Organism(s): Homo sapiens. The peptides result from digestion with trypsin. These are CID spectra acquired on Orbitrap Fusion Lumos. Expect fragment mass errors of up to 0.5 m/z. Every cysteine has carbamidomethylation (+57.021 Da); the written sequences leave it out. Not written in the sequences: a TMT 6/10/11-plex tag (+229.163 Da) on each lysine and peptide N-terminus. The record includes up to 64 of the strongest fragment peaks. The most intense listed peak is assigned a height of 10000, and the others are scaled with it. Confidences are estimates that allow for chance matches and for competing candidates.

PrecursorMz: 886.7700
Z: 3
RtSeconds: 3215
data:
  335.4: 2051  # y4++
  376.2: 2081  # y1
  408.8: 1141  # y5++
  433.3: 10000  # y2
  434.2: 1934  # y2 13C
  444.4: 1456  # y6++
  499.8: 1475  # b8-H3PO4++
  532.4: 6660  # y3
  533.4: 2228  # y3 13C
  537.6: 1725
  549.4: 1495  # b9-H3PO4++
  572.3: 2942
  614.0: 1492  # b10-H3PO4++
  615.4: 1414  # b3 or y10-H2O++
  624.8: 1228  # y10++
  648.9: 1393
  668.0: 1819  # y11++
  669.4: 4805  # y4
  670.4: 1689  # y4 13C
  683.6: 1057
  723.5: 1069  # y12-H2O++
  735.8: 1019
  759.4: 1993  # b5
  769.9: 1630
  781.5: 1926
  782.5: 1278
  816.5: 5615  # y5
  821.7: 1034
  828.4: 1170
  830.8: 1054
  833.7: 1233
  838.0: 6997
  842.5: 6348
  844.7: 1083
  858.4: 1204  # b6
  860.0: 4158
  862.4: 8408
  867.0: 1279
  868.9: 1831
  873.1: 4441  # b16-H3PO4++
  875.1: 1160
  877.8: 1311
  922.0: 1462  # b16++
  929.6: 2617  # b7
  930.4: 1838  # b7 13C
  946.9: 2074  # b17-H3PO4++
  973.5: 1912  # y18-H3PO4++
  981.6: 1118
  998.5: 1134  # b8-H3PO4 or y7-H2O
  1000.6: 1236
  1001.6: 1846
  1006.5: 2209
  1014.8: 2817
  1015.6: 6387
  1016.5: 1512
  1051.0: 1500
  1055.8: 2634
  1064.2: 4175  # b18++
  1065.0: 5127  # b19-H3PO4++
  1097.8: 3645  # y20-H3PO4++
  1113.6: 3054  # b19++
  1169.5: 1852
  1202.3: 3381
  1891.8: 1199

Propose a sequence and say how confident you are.
HTFSGVAS[+79.9663]VESSSGEAFHVGK
How sure: 0.95

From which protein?
Alpha-2-HS-glycoprotein (AHSG, P12763, Bos taurus), residues 313 to 333.

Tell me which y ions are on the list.
y1, y2, y3, y4, y5, y6, y10 and y11.

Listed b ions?
b5, b6, b7, b16, b18 and b19.